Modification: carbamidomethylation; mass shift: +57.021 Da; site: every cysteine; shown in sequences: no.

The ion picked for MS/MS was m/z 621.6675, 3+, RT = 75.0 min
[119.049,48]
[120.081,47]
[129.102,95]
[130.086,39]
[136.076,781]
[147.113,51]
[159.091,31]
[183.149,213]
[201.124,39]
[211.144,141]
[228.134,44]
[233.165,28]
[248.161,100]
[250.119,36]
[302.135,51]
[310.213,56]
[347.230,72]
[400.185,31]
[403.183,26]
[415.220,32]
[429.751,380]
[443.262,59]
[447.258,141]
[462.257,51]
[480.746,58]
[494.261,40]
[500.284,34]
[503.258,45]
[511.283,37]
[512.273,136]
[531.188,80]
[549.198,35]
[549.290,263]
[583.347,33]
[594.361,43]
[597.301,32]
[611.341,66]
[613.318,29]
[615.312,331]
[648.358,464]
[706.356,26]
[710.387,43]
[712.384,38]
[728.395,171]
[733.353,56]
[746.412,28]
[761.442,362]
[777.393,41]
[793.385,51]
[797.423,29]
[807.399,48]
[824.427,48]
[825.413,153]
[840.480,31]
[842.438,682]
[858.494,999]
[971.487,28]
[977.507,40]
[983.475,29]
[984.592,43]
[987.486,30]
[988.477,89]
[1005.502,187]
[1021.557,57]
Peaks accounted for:
147.11  y1 +K
248.16  y2 +T
347.23  y3 +V
462.26  y4 +D
549.29  y5 +S
648.36  y6 +V
761.44  y7 +L
858.49  y8 +P
429.75  y8^2
1021.56  y9 +Y
511.28  y9^2
824.43  y16^2
443.26  b5
500.28  b6 +G
615.31  b7 +D
728.40  b8 +L
842.44  b9 +N
1005.50  b10 +Y
503.26  b10^2
129.10  y1-18
130.09  y1-17
840.48  y8-18
597.30  b7-18
710.39  b8-18
825.41  b9-17
987.49  b10-18
988.48  b10-17
977.51  a10
183.15  int PL-28
201.12  int VT
211.14  int PL
228.13  int LN
302.14  int VSD
310.21  int PLV
400.19  int GDLN
403.18  int SDVT
415.22  int LVSD
512.27  int PLVSD
611.34  int PLVSDV
136.08  immonium Y
First choice: KSGGLGDLNYPLVSDVTK - very strong, 99%
Modifications: none
Elemental formula: C82H135N21O28
Precursor error: +1.1 ppm
Matched intensity: 86%
Cleavages seen: 14 of 17
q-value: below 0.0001
Source protein: thioredoxin-dependent peroxiredoxin (KIW84_031243, A0A9D4XUG1)
Neutral mass: 1861.981 Da

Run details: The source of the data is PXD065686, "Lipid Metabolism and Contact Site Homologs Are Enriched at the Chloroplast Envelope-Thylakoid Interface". Taxonomy: Lathyrus oleraceus. Experimental condition: material: chloroplast membrane fraction; extract: sucrose gradient membrane fraction, in-gel tryptic digest. Proteolysis was carried out with trypsin. The instrument was Orbitrap Eclipse.